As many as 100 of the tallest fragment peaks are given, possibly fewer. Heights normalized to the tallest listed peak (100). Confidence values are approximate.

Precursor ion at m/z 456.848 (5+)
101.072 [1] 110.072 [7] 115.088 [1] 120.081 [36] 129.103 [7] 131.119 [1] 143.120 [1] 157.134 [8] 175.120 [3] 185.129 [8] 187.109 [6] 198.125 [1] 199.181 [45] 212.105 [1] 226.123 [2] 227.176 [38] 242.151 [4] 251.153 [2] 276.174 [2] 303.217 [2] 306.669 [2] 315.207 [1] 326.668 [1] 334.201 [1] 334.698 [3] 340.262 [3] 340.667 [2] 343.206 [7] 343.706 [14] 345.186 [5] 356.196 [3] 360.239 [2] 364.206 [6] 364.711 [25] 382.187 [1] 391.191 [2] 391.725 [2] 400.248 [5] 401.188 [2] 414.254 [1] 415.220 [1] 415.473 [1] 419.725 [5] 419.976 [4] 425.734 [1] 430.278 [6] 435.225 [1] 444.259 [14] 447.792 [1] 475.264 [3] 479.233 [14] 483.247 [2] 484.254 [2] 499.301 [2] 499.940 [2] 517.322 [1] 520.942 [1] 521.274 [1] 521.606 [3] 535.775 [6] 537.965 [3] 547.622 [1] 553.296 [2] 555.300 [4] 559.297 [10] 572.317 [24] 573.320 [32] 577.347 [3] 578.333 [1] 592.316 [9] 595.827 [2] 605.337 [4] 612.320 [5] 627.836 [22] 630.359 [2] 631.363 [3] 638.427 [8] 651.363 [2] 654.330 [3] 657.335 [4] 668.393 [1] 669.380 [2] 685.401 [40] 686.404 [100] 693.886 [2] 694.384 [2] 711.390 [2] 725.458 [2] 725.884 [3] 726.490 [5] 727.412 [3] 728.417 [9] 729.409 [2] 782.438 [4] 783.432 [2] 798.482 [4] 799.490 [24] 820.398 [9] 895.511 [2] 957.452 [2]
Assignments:
m/z 101.072: imm(Q)
m/z 110.072: imm(H)
m/z 120.081: imm(F)
m/z 129.103: y(1)-H2O
m/z 303.217: y(2)
m/z 306.669: y(5) 2+
m/z 343.206: y(3)-NH3
m/z 345.186: b(3)
m/z 356.196: y(6) 2+
m/z 360.239: y(3)
m/z 391.725: y(7) 2+
m/z 475.264: y(4)
m/z 484.254: y(13) 3+
m/z 559.297: y(15) 3+
m/z 577.347: a(5)
m/z 595.827: y(11) 2+
m/z 605.337: b(5)
m/z 612.320: y(5)
m/z 693.886: y(13)-CH4SO 2+
m/z 694.384: y(13)-CH4SO 2+ isotope
m/z 711.390: y(6)
m/z 725.884: y(13) 2+
m/z 782.438: y(7)
m/z 895.511: y(8)
Interpretation: RSTIFPQM(+15.99)IGHTLAVHDGRK (0.45) or RSTIFPQM(+15.99)IGHTIAVHDGRK (0.45)
These differ only by I and L, which have the same mass.
Observed mass: 2279.204 Da

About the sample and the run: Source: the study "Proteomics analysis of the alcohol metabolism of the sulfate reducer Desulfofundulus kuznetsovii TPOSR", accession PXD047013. Derived from Desulfofundulus sp. TPOSR. The sample: strain: TPOSR (DSM 110707); genome: GCF_011393055.1; material: cells; treatment: lactate (20 mM) as electron donor; time: mid-exponential phase. Proteolysis was carried out with trypsin. Fragment spectra were generated by HCD and measured on Orbitrap Exploris 480.